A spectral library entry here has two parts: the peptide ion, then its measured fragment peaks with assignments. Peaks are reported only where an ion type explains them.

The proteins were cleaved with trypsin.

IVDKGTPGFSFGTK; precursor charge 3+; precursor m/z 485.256
pk 248.157 279 [y2]
pk 420.711 209 [y8^2+]
pk 539.278 535 [y5]
pk 621.309 555 [y12^2+]
pk 670.844 471 [y13^2+]
pk 686.342 195 [y6]
pk 743.376 641 [y7]
pk 840.416 446 [y8]
pk 1340.673 1000 [y13]
Estimated confidence: 99%

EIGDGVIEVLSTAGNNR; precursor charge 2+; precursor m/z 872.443
pk 282.138 30 [b3-H2O]
pk 403.196 22 [y3]
pk 415.172 29 [b4]
pk 454.190 79 [b5-H2O]
pk 460.221 113 [y4]
pk 472.197 38 [b5]
pk 531.257 89 [y5]
pk 543.273 99 [a6]
pk 553.255 102 [b6-H2O]
pk 571.266 277 [b6]
pk 632.305 198 [y6]
pk 656.365 29 [y13-H2O^2+]
pk 665.350 18 [y13^2+]
pk 666.339 95 [b7-H2O]
pk 684.349 274 [b7]
pk 702.306 15 [y7-NH3]
pk 719.337 406 [y7]
pk 795.384 68 [b8-H2O]
pk 813.396 64 [b8]
pk 815.401 38 [y8-NH3]
pk 832.423 301 [y8]
pk 884.466 39 [a9]
pk 894.443 84 [b9-H2O]
pk 912.461 96 [b9]
pk 931.494 140 [y9]
pk 1007.539 17 [b10-H2O]
pk 1025.551 53 [b10]
pk 1060.528 244 [y10]
pk 1173.620 186 [y11]
pk 1501.757 109 [y15]
pk 1743.878 1000 [precursor]
Estimated confidence: 99%